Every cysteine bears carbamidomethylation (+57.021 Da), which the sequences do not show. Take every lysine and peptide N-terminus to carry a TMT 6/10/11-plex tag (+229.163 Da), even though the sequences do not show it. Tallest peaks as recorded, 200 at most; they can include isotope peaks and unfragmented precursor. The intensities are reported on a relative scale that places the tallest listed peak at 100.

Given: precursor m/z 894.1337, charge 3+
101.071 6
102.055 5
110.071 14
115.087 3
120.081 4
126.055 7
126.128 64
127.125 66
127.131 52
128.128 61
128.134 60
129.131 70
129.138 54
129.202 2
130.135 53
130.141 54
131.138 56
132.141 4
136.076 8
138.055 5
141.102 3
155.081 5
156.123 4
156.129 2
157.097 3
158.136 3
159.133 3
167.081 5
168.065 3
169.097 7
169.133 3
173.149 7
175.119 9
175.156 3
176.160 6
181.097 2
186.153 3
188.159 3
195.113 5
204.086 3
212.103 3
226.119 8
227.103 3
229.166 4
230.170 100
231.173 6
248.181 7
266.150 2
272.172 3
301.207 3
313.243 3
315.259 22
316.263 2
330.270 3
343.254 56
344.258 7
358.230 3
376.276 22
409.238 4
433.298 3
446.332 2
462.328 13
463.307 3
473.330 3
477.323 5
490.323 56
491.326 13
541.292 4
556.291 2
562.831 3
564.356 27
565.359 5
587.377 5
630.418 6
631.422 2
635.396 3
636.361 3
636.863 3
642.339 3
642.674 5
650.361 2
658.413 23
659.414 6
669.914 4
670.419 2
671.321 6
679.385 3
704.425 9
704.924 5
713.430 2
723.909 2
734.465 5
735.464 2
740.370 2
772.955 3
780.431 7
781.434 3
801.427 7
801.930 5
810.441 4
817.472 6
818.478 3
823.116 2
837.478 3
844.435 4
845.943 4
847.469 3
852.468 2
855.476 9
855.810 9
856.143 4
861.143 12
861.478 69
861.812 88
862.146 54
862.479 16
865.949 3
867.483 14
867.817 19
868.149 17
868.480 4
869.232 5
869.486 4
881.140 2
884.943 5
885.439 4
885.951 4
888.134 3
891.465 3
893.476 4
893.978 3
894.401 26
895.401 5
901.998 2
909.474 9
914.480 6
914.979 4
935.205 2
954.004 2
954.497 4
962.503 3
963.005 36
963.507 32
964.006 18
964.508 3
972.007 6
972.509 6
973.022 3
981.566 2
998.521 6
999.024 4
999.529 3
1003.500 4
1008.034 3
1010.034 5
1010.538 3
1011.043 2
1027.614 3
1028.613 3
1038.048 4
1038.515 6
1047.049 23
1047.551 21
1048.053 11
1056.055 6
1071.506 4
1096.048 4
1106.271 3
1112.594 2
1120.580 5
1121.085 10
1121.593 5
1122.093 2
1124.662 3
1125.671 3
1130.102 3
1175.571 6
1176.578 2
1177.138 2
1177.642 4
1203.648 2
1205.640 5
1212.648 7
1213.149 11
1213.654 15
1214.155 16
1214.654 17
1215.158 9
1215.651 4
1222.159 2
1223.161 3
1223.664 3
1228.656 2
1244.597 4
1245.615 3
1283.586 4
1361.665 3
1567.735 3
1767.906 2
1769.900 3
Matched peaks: y(1) +K at 376.276 | y(2) +T at 477.323 | y(3) +S at 564.356 | y(4) +D at 679.385 | y(5) +T at 780.431 | y(6) +E at 909.474 | y(7) +E at 1038.515 | y(8) +H at 1175.571 | y(15)^2 at 1096.048 | b(1) +L at 343.254 | b(2) +F at 490.323 | b(3) +P at 587.377 | b(4) +A at 658.413 | b(7) +PPE at 981.566 | b(8)^2 +K at 669.914 | y(6)-H2O at 891.465 | y(9)-H3PO4 at 1244.597 | y(10)-H3PO4^2 at 801.427 | y(11)-H3PO4^2 at 865.949 | y(12)-H3PO4^2 at 914.480 | y(13)-H3PO4^2 at 963.005 | y(14)-H3PO4^2 at 998.521 | y(15)-H3PO4^2 at 1047.049 | y(16)-H3PO4^2 at 1120.580 | b(9)-H3PO4^2 at 704.425 | b(10)-H3PO4^2 at 772.955 | b(11)-H3PO4^2 at 837.478 | b(12)-H3PO4^2 at 901.998 | b(14)-H3PO4^2 at 1010.034 | a(1) at 315.259 | a(2) at 462.328 | a(4) at 630.418 | prec-H3PO4^3 at 861.478 | prec-H2O^3 at 888.134 | int. PA-CO at 141.102 | int. PA at 169.097 | int. PP at 195.113 | int. PE at 227.103 | int. PAP at 266.150 | immonium E at 102.055 | immonium H at 110.071 | immonium F at 120.081 | cleaved tag at 230.170 | tag reporter at 126.128 | tag reporter at 127.125 | tag reporter at 127.131 | tag reporter at 128.128 | tag reporter at 128.134 | tag reporter at 129.131 | tag reporter at 129.138 | tag reporter at 130.135 | tag reporter at 130.141 | tag reporter at 131.138 | tag reporter isotope at 132.141 | cleaved tag isotope at 231.173 | a(1) isotope at 316.263 | b(1) isotope at 344.258 | b(2) isotope at 491.326 | y(3) isotope at 565.359 | a(4) isotope at 631.422 | b(4) isotope at 659.414 | b(8)^2 isotope at 670.419 | b(9)-H3PO4^2 isotope at 704.924 | y(5) isotope at 781.434 | y(10)-H3PO4^2 isotope at 801.930 | prec-H3PO4^3 isotope at 861.812 | prec-H3PO4^3 2nd isotope at 862.146 | prec-H3PO4^3 3rd isotope at 862.479 | y(12)-H3PO4^2 isotope at 914.979 | y(13)-H3PO4^2 isotope at 963.507 | y(13)-H3PO4^2 2nd isotope at 964.006 | y(13)-H3PO4^2 3rd isotope at 964.508 | y(14)-H3PO4^2 isotope at 999.024 | y(14)-H3PO4^2 2nd isotope at 999.529 | b(14)-H3PO4^2 isotope at 1010.538 | b(14)-H3PO4^2 2nd isotope at 1011.043 | y(15)-H3PO4^2 isotope at 1047.551 | y(15)-H3PO4^2 2nd isotope at 1048.053 | y(16)-H3PO4^2 isotope at 1121.085 | y(16)-H3PO4^2 2nd isotope at 1121.593 | y(16)-H3PO4^2 3rd isotope at 1122.093 | y(8) isotope at 1176.578
Leading candidate: LFPAPPEKS(ph)HEETDSTK
Match confidence: 99%
Other possibilities: none found
Mods: phosphorylation on S9 | Elemental formula: C108[13C]12H190N24[15N]3O39P | Calculated mass: 2679.3765 Da | Precursor error: +1.0 ppm | Explained intensity: 73% | Cleavages seen: 14 of 16 | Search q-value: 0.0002 | Observed mass: 2679.379 Da

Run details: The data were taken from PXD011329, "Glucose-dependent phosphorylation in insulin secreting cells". The sample was sourced from Rattus norvegicus. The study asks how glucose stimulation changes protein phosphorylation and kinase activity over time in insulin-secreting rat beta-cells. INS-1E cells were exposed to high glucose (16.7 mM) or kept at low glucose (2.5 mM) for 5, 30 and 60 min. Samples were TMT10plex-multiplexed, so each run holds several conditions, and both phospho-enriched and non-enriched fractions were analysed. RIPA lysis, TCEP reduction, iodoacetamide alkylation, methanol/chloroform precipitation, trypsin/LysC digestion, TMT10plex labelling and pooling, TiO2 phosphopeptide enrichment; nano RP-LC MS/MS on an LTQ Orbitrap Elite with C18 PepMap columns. Sample conditions: strain: INS-1E; material: cell lysate; medium: Krebs-Ringer bicarbonate HEPES buffer; extract: TiO2 phosphopeptide-enriched; multiplexed conditions: high glucose 16.7 mM and low glucose 2.5 mM at 5, 30 and 60 min. The proteins had been digested by trypsin. Data acquired on LTQ Orbitrap Elite.